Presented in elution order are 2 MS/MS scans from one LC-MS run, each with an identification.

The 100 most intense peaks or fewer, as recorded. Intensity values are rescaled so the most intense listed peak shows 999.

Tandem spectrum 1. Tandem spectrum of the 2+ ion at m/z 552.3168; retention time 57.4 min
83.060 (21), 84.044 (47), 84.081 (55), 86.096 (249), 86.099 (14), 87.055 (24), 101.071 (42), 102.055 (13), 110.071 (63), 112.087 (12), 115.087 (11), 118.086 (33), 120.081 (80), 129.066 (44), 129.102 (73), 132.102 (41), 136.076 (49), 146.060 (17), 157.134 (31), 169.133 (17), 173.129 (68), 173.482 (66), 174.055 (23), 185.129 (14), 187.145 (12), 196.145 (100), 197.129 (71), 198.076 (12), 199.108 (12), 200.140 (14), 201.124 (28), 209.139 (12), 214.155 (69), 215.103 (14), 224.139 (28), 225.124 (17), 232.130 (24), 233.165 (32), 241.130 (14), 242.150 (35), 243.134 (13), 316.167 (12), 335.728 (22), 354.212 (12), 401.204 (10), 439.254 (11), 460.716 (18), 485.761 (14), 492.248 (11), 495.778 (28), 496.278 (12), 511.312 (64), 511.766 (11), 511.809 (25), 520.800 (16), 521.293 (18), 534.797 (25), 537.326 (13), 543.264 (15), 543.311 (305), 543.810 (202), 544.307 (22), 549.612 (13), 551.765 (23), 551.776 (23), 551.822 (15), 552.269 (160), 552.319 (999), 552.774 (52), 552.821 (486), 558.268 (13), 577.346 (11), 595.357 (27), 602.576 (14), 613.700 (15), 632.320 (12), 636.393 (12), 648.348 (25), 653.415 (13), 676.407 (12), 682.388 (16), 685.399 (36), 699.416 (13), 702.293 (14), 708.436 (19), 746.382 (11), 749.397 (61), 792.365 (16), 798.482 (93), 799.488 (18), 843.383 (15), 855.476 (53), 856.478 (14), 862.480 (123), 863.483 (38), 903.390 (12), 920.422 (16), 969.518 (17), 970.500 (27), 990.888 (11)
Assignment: QILTRLM[Oxidation]NV 99%
Matched peaks: 84.044 = imm Q-NH3 | 86.096 = imm L/I | 87.055 = imm N | 101.071 = a1 | 112.087 = imm R-NH3 | 118.086 = y1 | 214.155 = a2 | 215.103 = y2-NH3 | 224.139 = b2-H2O | 225.124 = b2-NH3 | 232.130 = y2 | 242.150 = b2 | 316.167 = y5-NH3 2+ | 439.254 = b4-NH3 | 492.248 = y4 | 543.311 = parent-H2O 2+ | 543.810 = parent-H2O 2+ iso1 | 544.307 = parent-H2O 2+ iso2 | 552.319 = parent 2+ | 552.821 = parent 2+ iso1 | 595.357 = b5-NH3 | 648.348 = y5 | 685.399 = y6-CH4SO | 708.436 = b6-NH3 | 749.397 = y6 | 798.482 = y7-CH4SO | 799.488 = y7-CH4SO iso1 | 855.476 = b7-NH3 | 856.478 = b7-NH3 iso1 | 862.480 = y7 | 863.483 = y7 iso1 | 969.518 = b8-NH3

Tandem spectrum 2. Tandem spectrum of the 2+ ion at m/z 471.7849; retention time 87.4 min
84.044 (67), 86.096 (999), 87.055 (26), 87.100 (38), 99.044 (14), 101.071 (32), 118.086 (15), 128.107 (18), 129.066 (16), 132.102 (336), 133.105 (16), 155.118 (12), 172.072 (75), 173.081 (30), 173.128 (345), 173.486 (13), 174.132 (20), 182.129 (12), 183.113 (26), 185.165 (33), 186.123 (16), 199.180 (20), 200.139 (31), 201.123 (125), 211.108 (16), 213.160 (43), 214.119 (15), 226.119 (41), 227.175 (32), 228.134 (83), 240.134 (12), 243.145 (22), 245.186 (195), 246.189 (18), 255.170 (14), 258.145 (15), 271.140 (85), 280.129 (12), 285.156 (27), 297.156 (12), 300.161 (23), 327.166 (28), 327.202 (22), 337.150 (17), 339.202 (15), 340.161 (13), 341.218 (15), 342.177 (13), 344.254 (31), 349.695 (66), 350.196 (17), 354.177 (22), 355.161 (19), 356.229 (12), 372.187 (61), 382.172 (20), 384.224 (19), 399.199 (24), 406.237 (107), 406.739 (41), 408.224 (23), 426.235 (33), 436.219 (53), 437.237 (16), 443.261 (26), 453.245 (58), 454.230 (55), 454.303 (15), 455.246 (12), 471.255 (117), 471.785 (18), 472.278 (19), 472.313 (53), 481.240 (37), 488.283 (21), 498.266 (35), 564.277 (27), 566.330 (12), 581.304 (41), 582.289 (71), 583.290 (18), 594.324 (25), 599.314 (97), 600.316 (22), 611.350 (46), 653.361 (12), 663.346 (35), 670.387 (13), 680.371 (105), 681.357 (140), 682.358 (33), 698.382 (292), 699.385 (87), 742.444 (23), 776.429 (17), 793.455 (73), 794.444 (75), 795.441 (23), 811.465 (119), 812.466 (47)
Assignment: SIGNVQVLL 95%
Matched peaks: 84.044 = imm Q-NH3 | 86.096 = imm L/I | 87.055 = imm N | 87.100 = imm L/I iso1 | 101.071 = imm Q | 132.102 = y1 | 133.105 = y1 iso1 | 172.072 = int GN | 173.128 = a2 | 174.132 = a2 iso1 | 183.113 = b2-H2O | 185.165 = int VL-CO | 186.123 = int NV-CO | 200.139 = int VQ-CO | 201.123 = b2 | 213.160 = int VL | 214.119 = int NV | 227.175 = y2-H2O | 228.134 = int VQ | 240.134 = b3-H2O | 245.186 = y2 | 246.189 = y2 iso1 | 258.145 = b3 | 271.140 = int GNV | 285.156 = int IGN | 327.202 = int VQV | 341.218 = int QVL | 342.177 = int NVQ | 344.254 = y3 | 354.177 = b4-H2O | 355.161 = b4-NH3 | 372.187 = b4 | 384.224 = int IGNV | 399.199 = int GNVQ | 453.245 = b5-H2O | 454.230 = b5-NH3 | 454.303 = y4-H2O | 471.785 = parent 2+ | 581.304 = b6-H2O | 582.289 = b6-NH3 | 583.290 = b6-NH3 iso1 | 599.314 = b6 | 600.316 = b6 iso1 | 670.387 = a7 | 680.371 = b7-H2O | 681.357 = b7-NH3 | 682.358 = b7-NH3 iso1 | 698.382 = b7 | 699.385 = b7 iso1 | 742.444 = y7 | 793.455 = b8-H2O | 794.444 = b8-NH3 | 795.441 = b8-NH3 iso1 | 811.465 = b8 | 812.466 = b8 iso1

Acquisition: The biological material was derived from Homo sapiens. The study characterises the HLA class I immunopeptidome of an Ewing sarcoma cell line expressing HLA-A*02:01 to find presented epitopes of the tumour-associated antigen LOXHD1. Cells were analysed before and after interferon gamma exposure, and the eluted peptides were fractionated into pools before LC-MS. Recorded for this sample: run type: fraction series; strain: SK-N-MC expressing HLA-A*02:01; material: cells; health: Ewing sarcoma; treatment: interferon gamma; dose: 100 IU/mL; time: 24 h; extract: HLA class I peptides (bb7.2 immunoprecipitation); fraction: 6. The workflow contained no protease digestion step. The instrument in this experiment was Orbitrap Fusion; ions were fragmented by HCD.